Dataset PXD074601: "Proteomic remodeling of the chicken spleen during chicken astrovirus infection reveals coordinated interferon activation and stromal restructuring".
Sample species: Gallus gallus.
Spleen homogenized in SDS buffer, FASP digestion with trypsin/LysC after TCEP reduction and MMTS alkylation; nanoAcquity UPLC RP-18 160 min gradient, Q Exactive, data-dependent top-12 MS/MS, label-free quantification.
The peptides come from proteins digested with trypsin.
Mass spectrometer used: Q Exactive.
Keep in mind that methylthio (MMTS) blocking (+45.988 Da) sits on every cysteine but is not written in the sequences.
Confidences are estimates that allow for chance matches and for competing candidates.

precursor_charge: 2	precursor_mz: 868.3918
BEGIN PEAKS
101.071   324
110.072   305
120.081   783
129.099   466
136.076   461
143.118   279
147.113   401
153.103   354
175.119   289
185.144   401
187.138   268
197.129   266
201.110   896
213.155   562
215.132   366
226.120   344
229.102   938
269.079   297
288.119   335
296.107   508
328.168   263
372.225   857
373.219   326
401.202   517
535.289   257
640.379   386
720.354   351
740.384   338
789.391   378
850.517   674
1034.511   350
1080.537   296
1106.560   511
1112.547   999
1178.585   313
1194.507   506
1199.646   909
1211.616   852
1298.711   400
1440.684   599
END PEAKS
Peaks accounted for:
immonium F 120.081
immonium Y 136.076
y1 147.113
y2 296.107
b7 789.391
b10 1178.585
b12 1440.684
Possible identities:
1. LYSRPGDFIEFDCK, 90%
PTMs: only the fixed ones | Calculated monoisotopic mass: 1734.7746 Da | Share of listed intensity explained: 18% | Backbone bonds with an ion: 4 of 13 | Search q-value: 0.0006